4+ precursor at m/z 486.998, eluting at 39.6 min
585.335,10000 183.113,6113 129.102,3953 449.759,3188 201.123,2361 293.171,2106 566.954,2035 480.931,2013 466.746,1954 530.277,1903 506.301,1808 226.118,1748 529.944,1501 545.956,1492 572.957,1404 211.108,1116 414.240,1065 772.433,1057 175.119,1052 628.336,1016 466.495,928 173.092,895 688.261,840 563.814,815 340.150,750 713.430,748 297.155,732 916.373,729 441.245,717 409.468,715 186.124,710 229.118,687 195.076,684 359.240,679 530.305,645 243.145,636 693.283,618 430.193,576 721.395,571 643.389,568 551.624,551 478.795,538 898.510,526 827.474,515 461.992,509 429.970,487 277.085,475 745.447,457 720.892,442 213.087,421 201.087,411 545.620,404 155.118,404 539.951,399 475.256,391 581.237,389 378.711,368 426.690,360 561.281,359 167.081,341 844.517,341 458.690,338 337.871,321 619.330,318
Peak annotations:
- 585.34: y5
- 449.76: y8^2
- 201.12: a2
- 293.17: y5^2
- 480.93: y13^3
- 530.28: y14^3 iso1
- 506.30: y9^2
- 529.94: y14^3
- 572.96: y15^3
- 211.11: b2-H2O
- 414.24: y7^2
- 175.12: y1
- 628.34: y11^2
- 173.09: EA-CO internal
- 563.81: y10^2
- 340.15: b3-H2O
- 713.43: y6
- 916.37: b8-H2O
- 441.25: y8-NH3^2
- 186.12: GK internal
- 229.12: b2
- 359.24: y3
- 243.15: NK internal
- 430.19: GKED internal
- 721.40: y13^2 iso1
- 898.51: y8
- 827.47: y7
- 429.97: y15^4
- 277.09: EM[Oxidation] internal
- 720.89: y13^2
- 201.09: EA internal
- 458.69: b8-H2O^2
- 337.87: y9^3
- 619.33: y11-H2O^2
Candidate peptides:
1) EVEM[Oxidation]GKEDLANKPEAIR (confident)
Monoisotopic mass: 1943.9622 Da; Bond coverage: 12 of 16; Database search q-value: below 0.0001; Neutral mass: 1943.963 Da; Order not shown by the fragments: E1-V2, G5-K6, P13-E14, A15-I16

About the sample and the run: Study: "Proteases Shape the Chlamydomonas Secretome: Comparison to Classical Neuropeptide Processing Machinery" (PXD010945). Taxon: Chlamydomonas reinhardtii. Sample conditions: material: soluble secretome of mating gametes; extract: SDS-PAGE gel slice, tryptic digest. The proteins were cleaved with trypsin. Acquired on Orbitrap Fusion.